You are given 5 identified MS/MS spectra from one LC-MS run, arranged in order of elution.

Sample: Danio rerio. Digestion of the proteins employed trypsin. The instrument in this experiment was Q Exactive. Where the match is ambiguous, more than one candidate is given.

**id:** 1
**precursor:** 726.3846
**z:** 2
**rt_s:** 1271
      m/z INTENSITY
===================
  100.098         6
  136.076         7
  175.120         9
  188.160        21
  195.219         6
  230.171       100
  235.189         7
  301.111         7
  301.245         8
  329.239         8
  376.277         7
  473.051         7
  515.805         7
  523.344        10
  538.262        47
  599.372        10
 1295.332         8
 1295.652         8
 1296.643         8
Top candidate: [+229.1629]-VGGVGVTDYAER (0.90)
Precursor error: -5.0 ppm
Species: Danio rerio
Neutral mass: 1450.755 Da
Labelled peaks: 136.076: Y immonium; 175.120: y(1); 230.171: intact tag; 301.245: a(1); 329.239: b(1); 538.262: y(4); 599.372: b(5)

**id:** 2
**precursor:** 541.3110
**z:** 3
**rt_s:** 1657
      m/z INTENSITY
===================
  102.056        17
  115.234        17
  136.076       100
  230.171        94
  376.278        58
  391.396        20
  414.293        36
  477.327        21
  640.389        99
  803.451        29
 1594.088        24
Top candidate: [+229.1629]-LAPEYEAAATK[+229.1629] (0.99)
Precursor error: -1.0 ppm
Species: Danio rerio
Neutral mass: 1620.911 Da
Labelled peaks: 102.056: E immonium; 136.076: Y immonium; 230.171: intact tag; 376.278: y(1); 414.293: b(2); 477.327: y(2); 640.389: b(4); 803.451: b(5)

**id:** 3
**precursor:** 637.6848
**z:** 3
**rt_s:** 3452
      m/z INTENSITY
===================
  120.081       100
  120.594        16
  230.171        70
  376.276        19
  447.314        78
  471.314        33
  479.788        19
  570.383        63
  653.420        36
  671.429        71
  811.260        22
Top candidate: [+229.1629]-GLAVTFVSDETDAK[+229.1629] (0.90)
Precursor error: -4.0 ppm
Species: Danio rerio
Neutral mass: 1910.033 Da
Labelled peaks: 120.081: F immonium; 230.171: intact tag; 376.276: y(1); 447.314: y(2); 471.314: b(3); 570.383: b(4); 653.420: b(5)-H2O; 671.429: b(5)

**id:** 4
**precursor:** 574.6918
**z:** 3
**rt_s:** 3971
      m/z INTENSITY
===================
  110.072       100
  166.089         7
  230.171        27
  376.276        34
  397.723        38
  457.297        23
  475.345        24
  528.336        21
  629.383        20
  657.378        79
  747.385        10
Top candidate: [+229.1629]-GGIAEHVLQIVK[+229.1629] (0.99)
Precursor error: -4.0 ppm
Species: Danio rerio
Neutral mass: 1721.054 Da
Labelled peaks: 110.072: H immonium; 230.171: intact tag; 376.276: y(1); 397.723: b(6) 2+; 457.297: b(3); 475.345: y(2); 528.336: b(4); 629.383: a(5); 657.378: b(5)

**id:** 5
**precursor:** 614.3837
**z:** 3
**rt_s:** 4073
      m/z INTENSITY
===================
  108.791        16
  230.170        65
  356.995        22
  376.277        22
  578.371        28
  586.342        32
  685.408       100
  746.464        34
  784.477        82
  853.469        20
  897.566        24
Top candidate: [+229.1629]-LENVVLVVPATTK[+229.1629] (0.99)
Precursor error: -8.0 ppm
Species: Danio rerio
Neutral mass: 1840.129 Da
Labelled peaks: 230.170: intact tag; 376.277: y(1); 578.371: y(3); 586.342: b(3); 685.408: b(4); 746.464: y(5); 784.477: b(5); 897.566: b(6)